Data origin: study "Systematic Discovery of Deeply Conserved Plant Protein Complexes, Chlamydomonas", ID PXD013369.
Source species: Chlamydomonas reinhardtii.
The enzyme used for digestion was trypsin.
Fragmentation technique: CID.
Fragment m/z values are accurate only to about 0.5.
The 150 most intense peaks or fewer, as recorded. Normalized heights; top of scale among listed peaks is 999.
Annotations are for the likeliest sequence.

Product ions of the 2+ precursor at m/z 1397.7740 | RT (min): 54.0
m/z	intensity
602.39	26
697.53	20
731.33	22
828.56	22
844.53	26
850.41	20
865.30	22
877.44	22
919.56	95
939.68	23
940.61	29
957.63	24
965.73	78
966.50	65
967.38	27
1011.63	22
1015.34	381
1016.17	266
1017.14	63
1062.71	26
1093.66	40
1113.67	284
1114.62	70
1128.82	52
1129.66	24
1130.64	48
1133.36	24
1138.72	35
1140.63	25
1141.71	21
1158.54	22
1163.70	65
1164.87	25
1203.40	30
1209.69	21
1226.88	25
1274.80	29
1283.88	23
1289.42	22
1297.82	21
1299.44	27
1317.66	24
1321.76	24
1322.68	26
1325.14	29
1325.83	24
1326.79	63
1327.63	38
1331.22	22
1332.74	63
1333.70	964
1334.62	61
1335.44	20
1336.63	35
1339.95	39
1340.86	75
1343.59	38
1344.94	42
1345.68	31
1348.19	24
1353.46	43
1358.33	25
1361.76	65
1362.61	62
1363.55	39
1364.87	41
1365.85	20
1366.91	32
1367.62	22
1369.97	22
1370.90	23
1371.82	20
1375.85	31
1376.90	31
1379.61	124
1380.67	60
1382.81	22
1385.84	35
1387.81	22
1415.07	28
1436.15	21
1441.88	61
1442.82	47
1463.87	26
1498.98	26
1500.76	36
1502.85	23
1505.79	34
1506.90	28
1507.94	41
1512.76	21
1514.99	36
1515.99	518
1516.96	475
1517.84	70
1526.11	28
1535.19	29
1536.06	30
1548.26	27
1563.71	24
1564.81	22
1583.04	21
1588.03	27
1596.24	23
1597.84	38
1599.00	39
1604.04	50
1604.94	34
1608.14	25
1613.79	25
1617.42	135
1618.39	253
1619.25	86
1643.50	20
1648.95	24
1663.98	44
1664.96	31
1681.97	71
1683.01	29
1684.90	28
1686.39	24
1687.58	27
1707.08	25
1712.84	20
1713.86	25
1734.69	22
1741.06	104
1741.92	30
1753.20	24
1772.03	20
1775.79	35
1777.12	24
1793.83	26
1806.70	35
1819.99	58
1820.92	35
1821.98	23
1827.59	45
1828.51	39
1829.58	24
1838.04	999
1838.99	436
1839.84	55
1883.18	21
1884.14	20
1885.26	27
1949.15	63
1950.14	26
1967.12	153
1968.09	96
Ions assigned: y5 = 602.39; y7 +IE = 844.53; y10 +PAT = 1113.67; y13 +GGI = 1340.86; y14 +T = 1441.88; y17 +PTT = 1741.06; y18 +P = 1838.04; y18^2 = 919.56; y19 +E = 1967.12; b7 = 828.56; b8 +E = 957.63; b16 = 1681.97; y18-H2O = 1819.99; b8-NH3 = 940.61; b16-H2O = 1663.98; a12 = 1325.83; y10 13C = 1114.62; y14 13C = 1442.82; b16 13C = 1683.01; y17 13C = 1741.92; y18-H2O 13C = 1820.92; y18 13C = 1838.99; y19 13C = 1968.09
Candidates, best first: {"VFLQLQVEPPTTTGGIPATIEAVEKR": "90%"}
Modified residues: none | Theoretical neutral mass: 2793.5276 Da | Bonds covered: 8 of 25 | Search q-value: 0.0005 | Organism: Chlamydomonas reinhardtii | Precursor neutral mass: 2793.533 Da